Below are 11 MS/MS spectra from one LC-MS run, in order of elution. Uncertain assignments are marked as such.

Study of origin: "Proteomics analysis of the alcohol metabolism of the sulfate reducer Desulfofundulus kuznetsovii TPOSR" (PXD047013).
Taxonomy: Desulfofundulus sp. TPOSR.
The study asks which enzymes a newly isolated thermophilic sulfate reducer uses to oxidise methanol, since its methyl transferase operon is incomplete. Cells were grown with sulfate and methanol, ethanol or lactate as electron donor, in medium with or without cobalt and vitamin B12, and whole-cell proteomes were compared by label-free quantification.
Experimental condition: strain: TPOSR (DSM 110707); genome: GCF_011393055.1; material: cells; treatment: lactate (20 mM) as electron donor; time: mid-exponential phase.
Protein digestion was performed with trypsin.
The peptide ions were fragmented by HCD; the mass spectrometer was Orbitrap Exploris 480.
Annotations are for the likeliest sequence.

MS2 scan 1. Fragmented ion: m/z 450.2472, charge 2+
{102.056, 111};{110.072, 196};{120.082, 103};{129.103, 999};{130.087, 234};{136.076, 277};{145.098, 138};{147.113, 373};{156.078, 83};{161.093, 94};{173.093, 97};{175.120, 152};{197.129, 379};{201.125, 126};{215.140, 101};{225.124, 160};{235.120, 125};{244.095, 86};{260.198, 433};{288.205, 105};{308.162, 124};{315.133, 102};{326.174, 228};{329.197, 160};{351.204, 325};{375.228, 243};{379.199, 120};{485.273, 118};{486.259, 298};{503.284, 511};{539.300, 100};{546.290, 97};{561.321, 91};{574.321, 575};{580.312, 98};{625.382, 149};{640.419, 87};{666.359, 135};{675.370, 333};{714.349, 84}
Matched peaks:
* 102.056 = imm E
* 129.103 = y1-H2O
* 130.087 = y1-NH3
* 145.098 = TA-CO internal
* 147.113 = y1
* 173.093 = TA internal
* 197.129 = a2
* 215.140 = LT internal
* 225.124 = b2
* 244.095 = QD internal
* 260.198 = y2
* 308.162 = b3-H2O
* 315.133 = AQD internal
* 326.174 = b3
* 375.228 = y3
* 379.199 = b4-H2O
* 485.273 = y4-H2O
* 486.259 = y4-NH3
* 503.284 = y4
* 574.321 = y5
* 675.370 = y6
Proposed peptide: (pyro)-ELTAQDLK
Probability correct: 75%

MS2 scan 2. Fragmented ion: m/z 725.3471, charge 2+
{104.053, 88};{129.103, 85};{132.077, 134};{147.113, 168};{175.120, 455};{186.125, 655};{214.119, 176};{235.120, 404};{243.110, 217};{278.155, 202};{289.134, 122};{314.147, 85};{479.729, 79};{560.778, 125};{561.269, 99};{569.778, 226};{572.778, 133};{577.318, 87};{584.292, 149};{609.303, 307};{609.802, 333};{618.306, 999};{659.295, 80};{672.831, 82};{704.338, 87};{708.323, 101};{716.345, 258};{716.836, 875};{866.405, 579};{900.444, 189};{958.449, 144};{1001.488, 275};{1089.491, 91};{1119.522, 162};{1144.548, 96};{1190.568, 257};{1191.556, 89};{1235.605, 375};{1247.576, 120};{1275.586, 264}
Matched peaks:
* 104.053 = imm M
* 175.120 = y1
* 243.110 = b2
* 289.134 = y2-NH3
* 314.147 = b3
* 572.778 = b10++
* 584.292 = b5
* 716.345 = prec-H2O++
* 716.836 = prec-NH3++
* 866.405 = y7
* 1119.522 = y9-NH3
* 1144.548 = b10
* 1190.568 = y10-NH3
* 1247.576 = a11
* 1275.586 = b11
Proposed peptide: NQANRPMFNAMR
Probability correct: 75%

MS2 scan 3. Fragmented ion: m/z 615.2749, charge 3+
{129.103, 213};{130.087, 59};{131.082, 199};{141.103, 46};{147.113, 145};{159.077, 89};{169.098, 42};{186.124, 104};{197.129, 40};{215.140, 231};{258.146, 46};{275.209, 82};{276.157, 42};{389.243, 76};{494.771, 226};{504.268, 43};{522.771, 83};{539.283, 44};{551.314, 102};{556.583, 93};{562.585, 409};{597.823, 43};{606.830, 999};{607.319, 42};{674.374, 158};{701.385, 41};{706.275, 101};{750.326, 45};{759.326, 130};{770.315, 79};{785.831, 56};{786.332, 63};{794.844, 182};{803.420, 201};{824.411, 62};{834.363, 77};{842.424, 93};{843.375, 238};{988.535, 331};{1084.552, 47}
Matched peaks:
* 129.103 = y1-H2O
* 130.087 = y1-NH3
* 131.082 = a2
* 147.113 = y1
* 159.077 = b2
* 275.209 = y2
* 562.585 = y15+++
* 701.385 = y6
* 750.326 = y13-H2O++
* 759.326 = y13++
* 786.332 = y14-NH3++
* 794.844 = y14++
* 834.363 = y15-H2O++
* 843.375 = y15++
Proposed peptide: SAPAGESDLNYPDVDKK + a calcium ion in place of two protons (+37.947 Da) (site open)
Probability correct: 40%

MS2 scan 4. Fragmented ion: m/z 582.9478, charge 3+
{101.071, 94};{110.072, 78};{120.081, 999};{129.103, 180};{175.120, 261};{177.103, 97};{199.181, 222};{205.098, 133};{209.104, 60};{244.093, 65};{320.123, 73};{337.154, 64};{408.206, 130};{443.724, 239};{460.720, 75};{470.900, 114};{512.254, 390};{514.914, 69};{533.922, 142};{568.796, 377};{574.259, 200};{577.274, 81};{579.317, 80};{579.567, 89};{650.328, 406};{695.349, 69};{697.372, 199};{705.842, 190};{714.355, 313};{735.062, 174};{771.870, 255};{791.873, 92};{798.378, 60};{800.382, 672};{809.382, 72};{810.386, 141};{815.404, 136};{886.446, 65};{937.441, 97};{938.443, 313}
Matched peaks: no ion series assigned
Proposed peptide: no peptide assigned

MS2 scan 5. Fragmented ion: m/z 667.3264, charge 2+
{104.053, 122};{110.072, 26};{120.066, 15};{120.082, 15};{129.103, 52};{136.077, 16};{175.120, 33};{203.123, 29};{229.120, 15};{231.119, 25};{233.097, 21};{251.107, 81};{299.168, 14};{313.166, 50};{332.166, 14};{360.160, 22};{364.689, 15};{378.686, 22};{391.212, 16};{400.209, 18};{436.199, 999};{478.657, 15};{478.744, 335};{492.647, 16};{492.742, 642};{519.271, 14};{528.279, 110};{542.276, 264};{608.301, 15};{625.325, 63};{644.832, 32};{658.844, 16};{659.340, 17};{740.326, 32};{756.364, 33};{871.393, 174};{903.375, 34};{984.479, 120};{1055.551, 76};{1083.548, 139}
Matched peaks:
* 104.053 = imm M
* 110.072 = imm H
* 120.066 = y1
* 136.077 = imm Y
* 203.123 = VM-CO internal
* 229.120 = DI internal
* 231.119 = VM internal
* 233.097 = y2-H2O
* 251.107 = y2
* 313.166 = b5++
* 332.166 = y3-H2O
* 360.160 = MDI internal
* 378.686 = b6++
* 391.212 = b3
* 436.199 = b7++
* 492.742 = b8++
* 542.276 = b9++
* 608.301 = b5-NH3
* 625.325 = b5
* 756.364 = b6
* 871.393 = b7
* 984.479 = b8
* 1055.551 = a9
* 1083.548 = b9
Proposed peptide: ARYPHMDIVMT
Probability correct: 99%
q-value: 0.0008 | From protein: CbiX protein (SAMN02745219_00948, A0A1M6DKB4)

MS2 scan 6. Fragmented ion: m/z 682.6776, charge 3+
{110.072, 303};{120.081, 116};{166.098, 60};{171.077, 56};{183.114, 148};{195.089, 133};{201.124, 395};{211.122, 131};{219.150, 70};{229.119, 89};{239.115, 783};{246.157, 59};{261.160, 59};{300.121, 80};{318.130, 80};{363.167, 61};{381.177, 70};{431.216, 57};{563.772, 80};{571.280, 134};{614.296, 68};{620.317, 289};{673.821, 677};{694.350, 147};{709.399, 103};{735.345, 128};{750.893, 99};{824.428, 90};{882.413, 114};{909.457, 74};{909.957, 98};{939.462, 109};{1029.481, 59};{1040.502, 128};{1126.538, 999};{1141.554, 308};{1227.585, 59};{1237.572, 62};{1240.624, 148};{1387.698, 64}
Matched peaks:
* 120.081 = imm F
* 201.124 = a2
* 229.119 = b2
* 300.121 = SSE(me)-H2O internal
* 318.130 = SSE(me) internal
* 431.216 = SSE(me)L internal
* 571.280 = y10++
* 694.350 = y12++
* 709.399 = y6
* 750.893 = y13++
* 824.428 = y7
* 909.457 = y16++
* 909.957 = y16++ isotope
* 939.462 = y8
* 1040.502 = y9
* 1141.554 = y10
* 1240.624 = y11
* 1387.698 = y12
Proposed peptide: EVSSE(me)LFVTTDDGSYVRK
Probability correct: 85%
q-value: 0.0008 | From protein: Ferredoxin--NADP+ reductase (SAMN02745219_02205, A0A1M6I5J4)

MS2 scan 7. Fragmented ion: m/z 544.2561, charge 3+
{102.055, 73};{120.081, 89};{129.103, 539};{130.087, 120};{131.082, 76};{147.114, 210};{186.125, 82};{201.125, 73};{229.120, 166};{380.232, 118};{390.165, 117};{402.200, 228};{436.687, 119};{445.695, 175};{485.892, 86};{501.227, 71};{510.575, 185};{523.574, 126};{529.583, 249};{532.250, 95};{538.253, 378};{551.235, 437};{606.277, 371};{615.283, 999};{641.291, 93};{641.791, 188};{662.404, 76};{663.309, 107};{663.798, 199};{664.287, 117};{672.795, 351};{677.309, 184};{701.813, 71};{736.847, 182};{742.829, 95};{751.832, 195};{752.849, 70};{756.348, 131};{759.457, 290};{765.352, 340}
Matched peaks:
* 102.055 = imm E
* 120.081 = imm F
* 129.103 = y1-H2O
* 130.087 = y1-NH3
* 131.082 = a2
* 147.114 = y1
* 186.125 = GK internal
* 390.165 = b7++
* 402.200 = b4
* 510.575 = y13+++
* 538.253 = prec-H2O+++
* 606.277 = y10-H2O++
* 615.283 = y10++
* 641.791 = b11++
* 663.798 = y11-H2O++
* 664.287 = y11-NH3++
* 672.795 = y11++
* 677.309 = b12++
* 736.847 = y12++
* 742.829 = b13++
* 756.348 = y13-H2O++
* 765.352 = y13++
Proposed peptide: TGKDPLEVFEQAMK, carrying a calcium ion in place of two protons (+37.947 Da) at an undetermined site
Probability correct: 90%
From protein: Small ribosomal subunit protein uS7 (rpsG, A0A1M6LYQ8)

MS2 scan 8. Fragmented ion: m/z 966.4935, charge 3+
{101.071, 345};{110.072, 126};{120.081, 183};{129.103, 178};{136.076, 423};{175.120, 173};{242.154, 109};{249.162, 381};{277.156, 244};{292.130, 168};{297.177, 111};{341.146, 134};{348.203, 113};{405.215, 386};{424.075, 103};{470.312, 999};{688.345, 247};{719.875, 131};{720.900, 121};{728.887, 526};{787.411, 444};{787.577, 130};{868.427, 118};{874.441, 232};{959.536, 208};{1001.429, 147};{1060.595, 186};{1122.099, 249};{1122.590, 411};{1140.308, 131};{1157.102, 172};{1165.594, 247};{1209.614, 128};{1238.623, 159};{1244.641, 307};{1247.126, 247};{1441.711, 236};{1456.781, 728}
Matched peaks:
* 101.071 = imm Q
* 110.072 = imm H
* 120.081 = imm F
* 136.076 = imm Y
* 175.120 = y1
* 249.162 = a2
* 277.156 = b2
* 292.130 = QY internal
* 341.146 = PEN internal
* 348.203 = PLH internal
* 405.215 = b3
* 470.312 = y4
* 688.345 = PENPLH internal
* 719.875 = y13-H2O++
* 728.887 = y13++
* 959.536 = y9
* 1060.595 = y10
* 1122.099 = y20++
* 1157.102 = y21-NH3++
* 1165.594 = y21++
* 1238.623 = y22-NH3++
* 1244.641 = y11-H2O
* 1247.126 = y22++
* 1441.711 = b12
* 1456.781 = y13
Proposed peptide: YLQYSPENPLHVPPW(ox)TGFIGDPVVR
Probability correct: 30%

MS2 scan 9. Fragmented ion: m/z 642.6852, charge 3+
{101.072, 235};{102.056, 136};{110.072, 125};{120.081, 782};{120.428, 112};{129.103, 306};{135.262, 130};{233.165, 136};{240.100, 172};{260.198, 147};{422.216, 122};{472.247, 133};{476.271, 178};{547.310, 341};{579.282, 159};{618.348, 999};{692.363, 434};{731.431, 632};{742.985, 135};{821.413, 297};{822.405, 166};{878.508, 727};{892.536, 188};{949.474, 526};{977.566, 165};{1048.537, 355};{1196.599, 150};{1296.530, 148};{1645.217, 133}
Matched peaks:
* 101.072 = imm Q
* 102.056 = imm E
* 120.081 = imm F
* 129.103 = y1-H2O
* 260.198 = y2
* 476.271 = y4
* 547.310 = y5
* 579.282 = b5
* 618.348 = y6
* 692.363 = b6
* 731.431 = y7
* 821.413 = b7
* 878.508 = y8
* 949.474 = b8
* 977.566 = y9
* 1048.537 = b9
Proposed peptide: KYGE(me)SLEQVFIAASELK
Probability correct: 75%
Also possible: K(me)YGESLEQVFIAASELK, probability 10%
From protein: Glutamate synthase domain-containing protein 2 (SAMN02745219_02632, A0A1M6JKA8)

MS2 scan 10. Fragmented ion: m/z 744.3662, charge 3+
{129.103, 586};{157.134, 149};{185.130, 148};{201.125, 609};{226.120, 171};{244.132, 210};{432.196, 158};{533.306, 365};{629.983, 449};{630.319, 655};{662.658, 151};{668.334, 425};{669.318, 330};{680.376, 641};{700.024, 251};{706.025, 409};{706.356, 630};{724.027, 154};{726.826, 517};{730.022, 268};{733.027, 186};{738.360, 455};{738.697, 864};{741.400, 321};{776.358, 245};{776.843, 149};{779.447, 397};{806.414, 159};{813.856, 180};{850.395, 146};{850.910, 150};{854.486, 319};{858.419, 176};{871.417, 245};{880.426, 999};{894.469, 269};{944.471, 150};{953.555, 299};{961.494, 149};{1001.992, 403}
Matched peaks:
* 201.125 = a2
* 244.132 = DK internal
* 533.306 = y5
* 629.983 = y16+++
* 630.319 = y16+++ isotope
* 669.318 = b11++
* 680.376 = y6
* 706.025 = y18+++
* 706.356 = y18+++ isotope
* 726.826 = b12++
* 738.360 = prec-H2O+++
* 738.697 = prec-NH3+++
* 776.358 = b13++
* 779.447 = y7
* 871.417 = y15-H2O++
* 880.426 = y15++
* 894.469 = y8
* 944.471 = y16++
* 1001.992 = y17++
Proposed peptide: DIDKPFLMPIEDVFSITGR + a calcium ion in place of two protons (+37.947 Da) (site open)
Probability correct: 40%

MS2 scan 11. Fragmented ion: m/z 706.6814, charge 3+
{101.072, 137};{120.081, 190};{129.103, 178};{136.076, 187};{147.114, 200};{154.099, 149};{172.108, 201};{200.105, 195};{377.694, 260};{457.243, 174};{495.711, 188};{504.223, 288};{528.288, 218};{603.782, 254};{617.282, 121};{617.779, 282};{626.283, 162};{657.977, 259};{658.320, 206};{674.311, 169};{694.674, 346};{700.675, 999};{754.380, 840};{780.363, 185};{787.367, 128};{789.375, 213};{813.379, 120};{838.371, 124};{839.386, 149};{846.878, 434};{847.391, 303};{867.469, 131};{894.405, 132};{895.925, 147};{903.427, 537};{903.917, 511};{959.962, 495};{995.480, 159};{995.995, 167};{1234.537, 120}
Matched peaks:
* 101.072 = a1
* 120.081 = imm F
* 129.103 = y1-H2O
* 136.076 = imm Y
* 147.114 = y1
* 172.108 = a2
* 200.105 = b2
* 377.694 = y6++
* 457.243 = y3
* 528.288 = y4
* 700.675 = prec-H2O+++
* 754.380 = y6
* 780.363 = y13-H2O++
* 789.375 = y13++
* 838.371 = y14-NH3++
* 846.878 = y14++
* 867.469 = y7
* 894.405 = y15-H2O++
* 903.427 = y15++
* 959.962 = y16++
* 995.480 = y17++
* 1234.537 = b11-NH3
Proposed peptide: QALLDEAVEMLIPEAYFK plus a calcium ion in place of two protons (+37.947 Da), site not determined
Probability correct: 90%
From protein: Trigger factor (tig, A0A1M6IYP4)